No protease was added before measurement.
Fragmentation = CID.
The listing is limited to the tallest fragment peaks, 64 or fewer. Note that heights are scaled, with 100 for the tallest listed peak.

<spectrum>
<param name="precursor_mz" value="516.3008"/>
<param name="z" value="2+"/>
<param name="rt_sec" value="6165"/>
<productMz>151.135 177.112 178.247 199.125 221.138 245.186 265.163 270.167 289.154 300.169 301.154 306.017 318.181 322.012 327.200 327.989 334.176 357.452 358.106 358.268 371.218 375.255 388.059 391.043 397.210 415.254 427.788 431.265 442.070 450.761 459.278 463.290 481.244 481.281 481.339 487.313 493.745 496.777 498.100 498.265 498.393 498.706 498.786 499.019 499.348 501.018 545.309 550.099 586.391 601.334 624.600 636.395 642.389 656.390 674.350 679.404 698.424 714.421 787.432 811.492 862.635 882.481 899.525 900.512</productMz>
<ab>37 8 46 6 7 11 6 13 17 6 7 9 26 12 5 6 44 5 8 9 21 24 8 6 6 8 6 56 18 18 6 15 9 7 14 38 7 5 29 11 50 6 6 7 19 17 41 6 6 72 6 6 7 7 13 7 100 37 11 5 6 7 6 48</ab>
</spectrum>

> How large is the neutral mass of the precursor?
Mass (neutral) 1030.587 Da, computed as (m/z − 1.00728) × 2.

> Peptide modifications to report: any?
No, nothing to report.

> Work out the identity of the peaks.
y2 +WL 318.181
y3 +I 431.265
y6 +PGL 698.424
b3 +GLY 334.176
b6 +PGL 601.334
b7 +I 714.421
y2-H2O 300.169
b8-H2O 882.481

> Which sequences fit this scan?
1) GLYPGLIWL (0.99)
Apparently also in the isolation window: FLNGLEILL/2 at m/z 516.31, with y2 245.186, y3 358.268, y4 487.313, b5 545.309, b6 674.350, b7 787.432, b8 900.512